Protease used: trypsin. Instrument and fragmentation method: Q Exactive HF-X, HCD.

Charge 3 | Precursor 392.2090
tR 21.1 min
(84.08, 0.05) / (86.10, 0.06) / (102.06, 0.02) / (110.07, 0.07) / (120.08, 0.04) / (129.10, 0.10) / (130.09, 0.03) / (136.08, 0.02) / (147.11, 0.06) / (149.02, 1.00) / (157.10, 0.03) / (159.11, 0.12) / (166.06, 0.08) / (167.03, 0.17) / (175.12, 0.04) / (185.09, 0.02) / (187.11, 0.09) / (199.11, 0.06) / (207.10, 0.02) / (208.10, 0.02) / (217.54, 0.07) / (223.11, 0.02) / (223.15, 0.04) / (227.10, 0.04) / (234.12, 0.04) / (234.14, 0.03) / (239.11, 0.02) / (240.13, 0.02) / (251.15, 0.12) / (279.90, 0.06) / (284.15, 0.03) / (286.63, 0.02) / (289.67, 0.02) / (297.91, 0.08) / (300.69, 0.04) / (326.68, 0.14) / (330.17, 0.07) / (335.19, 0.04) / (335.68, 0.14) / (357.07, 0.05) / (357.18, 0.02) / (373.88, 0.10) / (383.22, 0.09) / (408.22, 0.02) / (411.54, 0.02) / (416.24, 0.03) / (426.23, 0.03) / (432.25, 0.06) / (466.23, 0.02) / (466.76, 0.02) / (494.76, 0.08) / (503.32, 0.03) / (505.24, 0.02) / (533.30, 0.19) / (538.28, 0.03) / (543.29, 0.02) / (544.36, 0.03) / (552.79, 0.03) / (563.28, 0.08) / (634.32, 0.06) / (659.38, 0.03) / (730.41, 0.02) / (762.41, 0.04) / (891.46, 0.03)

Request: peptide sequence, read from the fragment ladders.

With a charge of 3+, the precursor at m/z 392.2090 amounts to 1173.605 Da as a neutral molecule.

Series: y; read from: C-terminus; start: water plus a proton (19.018):
y1 147.11: +128.09 = K
y2 234.14: +87.03 = S
y3 335.19: +101.05 = T
y4 466.23: +131.04 = M
y5 563.28: +97.05 = P
y6 634.32: +71.04 = A
y7 762.41: +128.09 = K
y8 891.46: +129.05 = E
Whole peptide (MH+) minus the last y ion: 283.15 = residues not identified by this step

So far the sequence reads [gap 283.15]EKAPMTSK, with masses in place of the unread parts.

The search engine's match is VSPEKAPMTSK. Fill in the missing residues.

283.15: VSP, 283.153 by calculation
Calculated mass 1173.606 Da; observed 1173.605 Da.

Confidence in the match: very high
Peak identities: 84.08 Imm-K-17, 102.06 Imm-E, 129.10 y1-18, 130.09 y1-17, 147.11 y1, 159.11 a2, 187.11 b2, 234.14 y2, 330.17 y9^3, 335.19 y3, 466.23 y4, 494.76 y9^2, 538.28 y10^2, 563.28 y5, 634.32 y6, 762.41 y7, 891.46 y8